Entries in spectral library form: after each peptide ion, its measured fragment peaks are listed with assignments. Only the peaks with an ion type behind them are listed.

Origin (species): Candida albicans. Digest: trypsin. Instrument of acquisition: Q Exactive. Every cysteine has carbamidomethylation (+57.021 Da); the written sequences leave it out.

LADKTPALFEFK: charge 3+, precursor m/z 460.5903
Ion at 120.08, int. 71 (F immonium)
Ion at 129.10, int. 100 (y1-H2O)
Ion at 130.09, int. 16 (y1-NH3)
Ion at 147.11, int. 28 (y1)
Ion at 157.13, int. 28 (a2)
Ion at 185.13, int. 18 (b2)
Ion at 294.18, int. 35 (y2)
Ion at 405.21, int. 15 (y3-H2O)
Ion at 429.25, int. 11 (int PALF)
Ion at 529.30, int. 14 (b5)
Ion at 570.29, int. 38 (y4)
Ion at 683.37, int. 21 (y5)
Ion at 754.42, int. 12 (y6)
Ion at 851.46, int. 79 (y7)
Confidence: firm, 99%

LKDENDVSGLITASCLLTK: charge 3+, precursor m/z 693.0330
Ion at 147.11, int. 5 (y1)
Ion at 215.14, int. 5 (int IT)
Ion at 248.16, int. 9 (y2)
Ion at 258.15, int. 4 (int SGL)
Ion at 361.15, int. 7 (int SCL)
Ion at 361.25, int. 9 (y3)
Ion at 474.15, int. 5 (int DEND)
Ion at 474.33, int. 5 (y4)
Ion at 634.36, int. 12 (y5)
Ion at 715.32, int. 11 (b6)
Ion at 721.39, int. 49 (y6)
Ion at 792.43, int. 43 (y7)
Ion at 814.40, int. 8 (b7)
Ion at 875.47, int. 7 (y8-H2O)
Ion at 893.48, int. 100 (y8)
Ion at 941.42, int. 5 (b9-NH3)
Ion at 958.45, int. 39 (b9)
Ion at 1006.56, int. 24 (y9)
Ion at 1071.54, int. 51 (b10)
Ion at 1184.62, int. 5 (b11)
Confidence: firm, 99%